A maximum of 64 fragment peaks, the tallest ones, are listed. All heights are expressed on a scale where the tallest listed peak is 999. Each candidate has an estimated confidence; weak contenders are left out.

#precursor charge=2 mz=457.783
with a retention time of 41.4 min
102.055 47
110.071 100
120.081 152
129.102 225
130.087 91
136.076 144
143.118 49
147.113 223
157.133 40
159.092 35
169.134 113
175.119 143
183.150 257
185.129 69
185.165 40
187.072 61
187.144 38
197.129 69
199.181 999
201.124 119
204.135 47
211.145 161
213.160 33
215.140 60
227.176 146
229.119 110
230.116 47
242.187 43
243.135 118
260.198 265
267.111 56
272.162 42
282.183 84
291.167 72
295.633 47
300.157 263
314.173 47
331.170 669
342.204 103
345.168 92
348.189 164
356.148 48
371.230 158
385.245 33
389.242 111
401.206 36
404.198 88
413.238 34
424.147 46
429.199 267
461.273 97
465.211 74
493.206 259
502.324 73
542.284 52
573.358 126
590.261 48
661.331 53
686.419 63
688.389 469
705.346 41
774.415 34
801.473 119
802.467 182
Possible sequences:
- LIN(deam)AIELK (confidence 0.99)
PTMs: deamidation on N3; Molecular formula: C42H75N9O13; Monoisotopic mass: 913.5484 Da; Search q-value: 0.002
Labelled peaks:
- y1, 147.113
- y2, 260.198
- y3, 389.242
- y4, 502.324
- y5, 573.358
- y6, 688.389
- y7, 801.473
- b2, 227.176
- b3, 342.204
- b4, 413.238
- y1-H2O, 129.102
- y1-NH3, 130.087
- y2-H2O, 242.187
- y3-H2O, 371.230
- a2, 199.181
- a4, 385.245
- int. IN(deam)A, 300.157
- int. AIE, 314.173
- int. N(deam)AIE, 429.199
- imm. E, 102.055

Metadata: Recorded for this sample: organism: Pseudodiploria clivosa; material: coral nubbin (tissue with skeleton). Enzyme used for proteolysis: trypsin. Instrument used: Orbitrap Fusion Lumos.